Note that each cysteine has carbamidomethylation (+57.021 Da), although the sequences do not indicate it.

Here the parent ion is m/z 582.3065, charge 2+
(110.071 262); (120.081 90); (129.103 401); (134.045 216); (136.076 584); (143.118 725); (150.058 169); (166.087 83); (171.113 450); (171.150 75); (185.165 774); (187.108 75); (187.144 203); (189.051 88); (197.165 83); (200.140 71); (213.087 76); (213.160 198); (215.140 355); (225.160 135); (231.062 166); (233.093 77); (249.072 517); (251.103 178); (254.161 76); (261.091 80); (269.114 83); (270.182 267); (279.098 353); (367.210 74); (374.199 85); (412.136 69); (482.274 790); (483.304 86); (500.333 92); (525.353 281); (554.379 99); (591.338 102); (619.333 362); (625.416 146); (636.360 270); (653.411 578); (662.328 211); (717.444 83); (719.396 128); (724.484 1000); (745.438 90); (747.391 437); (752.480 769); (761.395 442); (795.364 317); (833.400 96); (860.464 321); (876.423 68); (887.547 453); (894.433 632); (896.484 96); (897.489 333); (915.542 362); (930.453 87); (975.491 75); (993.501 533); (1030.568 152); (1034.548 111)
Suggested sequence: GLVVRQVYDD - 0.99
Modified residues: none
Error: +0.2 ppm
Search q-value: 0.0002
Protein match: Large ribosomal subunit protein uL10 (rplp-0, Q93572)
Taxon: Caenorhabditis elegans
Neutral mass: 1162.598 Da
Assigned peaks:
(110.071 262) <unassigned>; (120.081 90) <unassigned>; (129.103 401) <unassigned>; (134.045 216) <y1>; (136.076 584) <imm(Y)>; (143.118 725) <a2>; (150.058 169) <unassigned>; (166.087 83) <unassigned>; (171.113 450) <b2>; (171.150 75) <unassigned>; (185.165 774) <int LV-CO>; (187.108 75) <unassigned>; (187.144 203) <unassigned>; (189.051 88) <unassigned>; (197.165 83) <unassigned>; (200.140 71) <unassigned>; (213.087 76) <unassigned>; (213.160 198) <int LV>; (215.140 355) <unassigned>; (225.160 135) <unassigned>; (231.062 166) <y2-H2O>; (233.093 77) <unassigned>; (249.072 517) <y2>; (251.103 178) <int YD-CO>; (254.161 76) <unassigned>; (261.091 80) <unassigned>; (269.114 83) <unassigned>; (270.182 267) <b3>; (279.098 353) <int YD>; (367.210 74) <unassigned>; (374.199 85) <unassigned>; (412.136 69) <y3>; (482.274 790) <unassigned>; (483.304 86) <int VVRQ>; (500.333 92) <unassigned>; (525.353 281) <b5>; (554.379 99) <unassigned>; (591.338 102) <unassigned>; (619.333 362) <unassigned>; (625.416 146) <a6>; (636.360 270) <unassigned>; (653.411 578) <b6>; (662.328 211) <unassigned>; (717.444 83) <unassigned>; (719.396 128) <unassigned>; (724.484 1000) <a7>; (745.438 90) <unassigned>; (747.391 437) <unassigned>; (752.480 769) <b7>; (761.395 442) <unassigned>; (795.364 317) <y6>; (833.400 96) <unassigned>; (860.464 321) <unassigned>; (876.423 68) <y7-H2O>; (887.547 453) <a8>; (894.433 632) <y7>; (896.484 96) <unassigned>; (897.489 333) <unassigned>; (915.542 362) <b8>; (930.453 87) <unassigned>; (975.491 75) <y8-H2O>; (993.501 533) <y8>; (1030.568 152) <b9>; (1034.548 111) <unassigned>

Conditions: The material is from Caenorhabditis elegans. Sample conditions: strain: syp-4::ha(ie29); gfp::cosa-1(meIs8); genotype: HA-tagged SYP-4, GFP-tagged COSA-1; material: meiotic nuclei from germline; time: young adult (48 hours after L1); medium: peptone-enriched nematode growth medium with E. coli OP50; treatment: bait: anti-HA antibody (SYP-4::HA); extract: anti-HA immunoprecipitation, in-gel digestion. Protein digestion was performed with chymotrypsin.